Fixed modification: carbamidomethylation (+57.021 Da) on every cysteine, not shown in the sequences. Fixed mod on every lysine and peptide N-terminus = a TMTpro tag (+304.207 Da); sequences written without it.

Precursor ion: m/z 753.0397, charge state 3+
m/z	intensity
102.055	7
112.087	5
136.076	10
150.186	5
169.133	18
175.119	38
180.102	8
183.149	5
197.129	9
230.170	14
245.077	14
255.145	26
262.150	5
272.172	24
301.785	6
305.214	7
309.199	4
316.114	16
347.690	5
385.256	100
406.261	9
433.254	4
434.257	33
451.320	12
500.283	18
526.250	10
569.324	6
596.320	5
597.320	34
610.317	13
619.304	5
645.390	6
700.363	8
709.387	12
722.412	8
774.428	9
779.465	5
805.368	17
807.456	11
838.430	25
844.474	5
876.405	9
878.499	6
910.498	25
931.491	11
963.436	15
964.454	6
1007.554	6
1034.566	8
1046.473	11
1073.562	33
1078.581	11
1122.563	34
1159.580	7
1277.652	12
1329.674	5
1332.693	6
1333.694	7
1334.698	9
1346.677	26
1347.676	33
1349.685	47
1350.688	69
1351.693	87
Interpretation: TM[+15.9949]GVEPVIM[+15.9949]SAGELESDR
Certainty: 0.90
Modified residues: oxidation on M2 and oxidation on M9
Molecular formula: C87[13C]7H158N22[15N]2O35S2
Error: +1.5 ppm
Intensity explained: 18%
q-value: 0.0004
Neutral mass: 2256.097 Da
Identified fragments: 102.06 = immonium E, 112.09 = immonium R-NH3, 175.12 = y1, 305.21 = intact tag, 406.26 = b1, 610.32 = b3, 619.30 = y5, 645.39 = b4-CH4SO, 709.39 = b4, 774.43 = b5-CH4SO, 805.37 = y7, 838.43 = b5, 876.41 = y8, 963.44 = y9, 1046.47 = y10-CH4SO
Another precursor seems to contribute: EYPIAEDLPR, charge 2, m/z 753.91; its peaks: 272.17 = y2, 385.26 = y3, 500.28 = y4, 597.32 = b2, 700.36 = y6, 807.46 = b4, 878.50 = b5, 910.50 = y8, 1073.56 = y9, 1122.56 = b7, 1332.69 = b9

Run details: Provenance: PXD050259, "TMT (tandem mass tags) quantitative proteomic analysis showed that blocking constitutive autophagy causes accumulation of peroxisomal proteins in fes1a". Organism(s): Arabidopsis thaliana. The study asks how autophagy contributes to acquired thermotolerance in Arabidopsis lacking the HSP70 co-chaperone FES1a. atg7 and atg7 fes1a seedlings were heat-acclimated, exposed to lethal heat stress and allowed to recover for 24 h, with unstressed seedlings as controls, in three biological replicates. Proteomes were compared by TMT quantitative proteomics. The sample: material: seedlings; medium: MS solid medium. enzyme=trypsin. Acquired on Q Exactive HF with HCD.